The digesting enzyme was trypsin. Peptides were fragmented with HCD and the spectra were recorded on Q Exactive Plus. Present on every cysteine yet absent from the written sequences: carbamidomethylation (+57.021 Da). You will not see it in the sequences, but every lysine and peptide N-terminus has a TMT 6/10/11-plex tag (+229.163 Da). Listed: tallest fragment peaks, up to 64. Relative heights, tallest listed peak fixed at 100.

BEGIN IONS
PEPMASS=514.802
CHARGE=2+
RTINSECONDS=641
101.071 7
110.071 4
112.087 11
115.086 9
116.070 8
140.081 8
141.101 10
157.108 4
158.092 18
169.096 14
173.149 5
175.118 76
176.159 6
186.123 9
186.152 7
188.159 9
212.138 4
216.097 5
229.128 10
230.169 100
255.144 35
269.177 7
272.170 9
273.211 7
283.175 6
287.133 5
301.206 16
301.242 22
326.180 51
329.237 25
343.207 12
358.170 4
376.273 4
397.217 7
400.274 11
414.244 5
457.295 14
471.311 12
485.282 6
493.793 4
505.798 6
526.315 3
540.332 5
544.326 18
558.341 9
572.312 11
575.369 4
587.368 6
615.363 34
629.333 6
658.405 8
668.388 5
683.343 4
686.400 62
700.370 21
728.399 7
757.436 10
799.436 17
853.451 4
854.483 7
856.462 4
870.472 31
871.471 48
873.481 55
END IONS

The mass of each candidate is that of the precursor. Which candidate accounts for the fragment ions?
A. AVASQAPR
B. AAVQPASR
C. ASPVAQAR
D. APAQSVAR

(A)
b and y ions that find a matching peak: 12 for A, 5 for B, 5 for C and 4 for D.

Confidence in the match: 0.95
Assigned peaks:
imm(Q)	101.071
imm(R-NH3)	112.087
y1-H2O	157.108
y1-NH3	158.092
y1	175.118
cleaved tag	230.169
y2-NH3	255.144
y2	272.170
a1	273.211
internal-ASQ	287.133
b1	301.206
y3-NH3	326.180
y3	343.207
internal-ASQA	358.170
b2	400.274
b3	471.311
precursor-H2O²⁺	505.798
b4-H2O	540.332
b4	558.341
y6	629.333
a5	658.405
b5-H2O	668.388
b5	686.400
y7	728.399
b6	757.436
b7	854.483
Apparently also in the isolation window: VQSAAPAR, 2+, precursor 514.81. Ions: y4 414.244, b2 457.295, y5 485.282, b3 544.326, y6 572.312, b4 615.363, y7 700.370